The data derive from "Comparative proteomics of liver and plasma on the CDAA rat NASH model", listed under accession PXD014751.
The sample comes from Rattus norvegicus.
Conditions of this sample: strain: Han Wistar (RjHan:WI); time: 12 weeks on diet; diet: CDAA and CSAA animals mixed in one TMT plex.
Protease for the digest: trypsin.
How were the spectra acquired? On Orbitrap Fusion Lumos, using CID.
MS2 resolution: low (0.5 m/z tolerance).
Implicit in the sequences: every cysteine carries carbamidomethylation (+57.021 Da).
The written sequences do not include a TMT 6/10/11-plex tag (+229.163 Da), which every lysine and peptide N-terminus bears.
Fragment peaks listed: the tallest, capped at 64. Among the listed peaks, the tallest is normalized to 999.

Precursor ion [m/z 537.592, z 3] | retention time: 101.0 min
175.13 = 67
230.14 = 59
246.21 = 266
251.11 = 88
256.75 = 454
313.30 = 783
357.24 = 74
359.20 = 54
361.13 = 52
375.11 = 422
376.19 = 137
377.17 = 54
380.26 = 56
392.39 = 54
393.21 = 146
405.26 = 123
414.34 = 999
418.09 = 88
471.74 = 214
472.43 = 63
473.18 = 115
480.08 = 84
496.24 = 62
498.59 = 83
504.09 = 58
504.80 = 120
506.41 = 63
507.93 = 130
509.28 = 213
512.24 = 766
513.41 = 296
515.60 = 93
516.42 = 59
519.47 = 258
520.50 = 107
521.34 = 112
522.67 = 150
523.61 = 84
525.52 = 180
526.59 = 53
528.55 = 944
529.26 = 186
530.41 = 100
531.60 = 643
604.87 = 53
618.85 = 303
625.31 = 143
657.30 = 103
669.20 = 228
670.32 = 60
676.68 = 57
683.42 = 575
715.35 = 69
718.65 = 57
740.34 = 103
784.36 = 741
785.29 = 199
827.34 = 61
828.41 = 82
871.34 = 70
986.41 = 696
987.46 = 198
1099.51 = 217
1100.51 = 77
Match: YFEDSDIHEAR
How sure: near certain
Also possible: none
Elemental formula: C68[13C]4H104N17[15N]O24
Theoretical neutral mass: 1609.7575 Da
Intensity explained: 68%
Source protein: Sterile alpha motif domain containing 9 like (Samd9l, A0A8I6AKY8)
Species: Rattus norvegicus
Neutral mass: 1609.754 Da
Stretches of unproven order: F2-E3
Annotation:
- y7++, 414.34
- y5++, 313.30
- y4+, 512.24
- b4+, 784.36
- b6+, 986.41
- precursor-H2O+++, 531.60
- b9++, 683.42
- y4++, 256.75
- y3+, 375.11
- b8++, 618.85
- y4+ iso1, 513.41
- y2+, 246.21
- b3+, 669.20
- b7+, 1099.51
- y8++, 471.74
- b4+ iso1, 785.29
- b6+ iso1, 987.46
- b1+, 393.21
- y5+, 625.31
- y3+ iso1, 376.19
- y7-H2O++, 405.26
- y6+, 740.34
- b7+ iso1, 1100.51
- y3-H2O+, 357.24
- b5+, 871.34
- y1+, 175.13
- y7+, 827.34
- b3+ iso1, 670.32